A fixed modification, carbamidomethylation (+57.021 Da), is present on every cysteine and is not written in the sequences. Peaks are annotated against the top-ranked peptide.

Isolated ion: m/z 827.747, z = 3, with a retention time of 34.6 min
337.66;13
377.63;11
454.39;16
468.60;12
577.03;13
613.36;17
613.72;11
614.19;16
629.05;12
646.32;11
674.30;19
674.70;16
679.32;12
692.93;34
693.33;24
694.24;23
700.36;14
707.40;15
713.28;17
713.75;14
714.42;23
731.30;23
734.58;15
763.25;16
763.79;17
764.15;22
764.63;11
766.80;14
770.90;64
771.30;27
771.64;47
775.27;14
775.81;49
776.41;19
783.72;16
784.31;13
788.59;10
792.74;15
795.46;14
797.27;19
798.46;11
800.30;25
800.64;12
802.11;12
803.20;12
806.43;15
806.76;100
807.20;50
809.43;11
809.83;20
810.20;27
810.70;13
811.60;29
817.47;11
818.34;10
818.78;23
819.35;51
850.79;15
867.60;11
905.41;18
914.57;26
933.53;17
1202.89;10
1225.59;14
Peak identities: b14^2 775.81; y12^2 692.93; y6 674.30; b11^2 613.36; b11 1225.59; b7 784.31; y11^2 629.05
Top hit: FGNAEHKPTDKPLDQEPM(ox)LAAR - strong
Modifications: oxidation on M18; Formula: C107H169N31O35S; Monoisotopic mass: 2480.2118 Da; Matched intensity: 12%; Bond coverage: 5 of 21; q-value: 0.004; Order not shown by the fragments: F1-K7, P8-D10, P12-D14, Q15-E16, P17-R22

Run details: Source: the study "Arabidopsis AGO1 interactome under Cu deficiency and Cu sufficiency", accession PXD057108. The sample originates from Arabidopsis thaliana. Recorded for this sample: strain: Col-0; material: seedlings; time: 12 days growth; extract: Strep-Tactin affinity purification of TST-AGO1 complexes. Protein digestion was performed with trypsin. Which instrument and fragmentation? Orbitrap Fusion and CID. Fragment masses are of low resolution, good to about 0.5 m/z.